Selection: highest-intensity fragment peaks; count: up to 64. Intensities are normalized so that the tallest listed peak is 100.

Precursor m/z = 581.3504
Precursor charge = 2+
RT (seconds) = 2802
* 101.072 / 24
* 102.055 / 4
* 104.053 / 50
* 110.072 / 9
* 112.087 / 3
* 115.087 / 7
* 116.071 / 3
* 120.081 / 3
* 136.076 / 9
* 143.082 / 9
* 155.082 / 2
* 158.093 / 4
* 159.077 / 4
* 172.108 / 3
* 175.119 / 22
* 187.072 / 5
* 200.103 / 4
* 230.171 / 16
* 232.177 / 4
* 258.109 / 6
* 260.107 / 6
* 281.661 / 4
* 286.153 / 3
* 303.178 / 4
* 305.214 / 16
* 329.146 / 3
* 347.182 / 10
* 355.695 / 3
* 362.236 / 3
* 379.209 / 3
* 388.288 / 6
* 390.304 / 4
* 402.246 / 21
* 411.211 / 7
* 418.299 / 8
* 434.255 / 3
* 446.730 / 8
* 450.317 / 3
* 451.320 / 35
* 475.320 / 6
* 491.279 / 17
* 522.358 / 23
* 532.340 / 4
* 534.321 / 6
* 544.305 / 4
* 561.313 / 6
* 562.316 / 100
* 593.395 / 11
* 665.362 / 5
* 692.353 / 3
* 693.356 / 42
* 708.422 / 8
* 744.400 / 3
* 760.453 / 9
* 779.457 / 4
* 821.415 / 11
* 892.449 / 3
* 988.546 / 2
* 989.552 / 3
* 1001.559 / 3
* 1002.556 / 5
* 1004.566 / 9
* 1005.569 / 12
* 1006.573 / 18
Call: [TMTpro]-LGIGDVQR
P(correct): 90%
Next best: none
Mods: a TMTpro tag on the N-terminus
Residues whose order the peaks leave open: I3-D5
Fragment matches: 101.072 is imm Q, 112.087 is imm R-NH3, 158.093 is y1-NH3, 175.119 is y1, 286.153 is y2-NH3, 303.178 is y2, 305.214 is intact tag, 390.304 is a1, 402.246 is y3, 418.299 is b1, 475.320 is b2, 744.400 is y7, 760.453 is b5
Apparently also in the isolation window: [TMTpro]-GEAMQAAADAAK[TMTpro]/3 at m/z 581.32, with 451.320 is y1, 491.279 is b2, 522.358 is y2, 562.316 is b3, 593.395 is y3, 693.356 is b4, 708.422 is y4, 779.457 is y5, 821.415 is b5, 892.449 is b6

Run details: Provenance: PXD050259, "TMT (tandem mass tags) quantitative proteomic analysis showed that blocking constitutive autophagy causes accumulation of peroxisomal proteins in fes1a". Species of origin: Arabidopsis thaliana. Sample conditions: material: seedlings; medium: MS solid medium. The protein sample was treated with trypsin for digestion. Data were collected with HCD fragmentation on Q Exactive HF.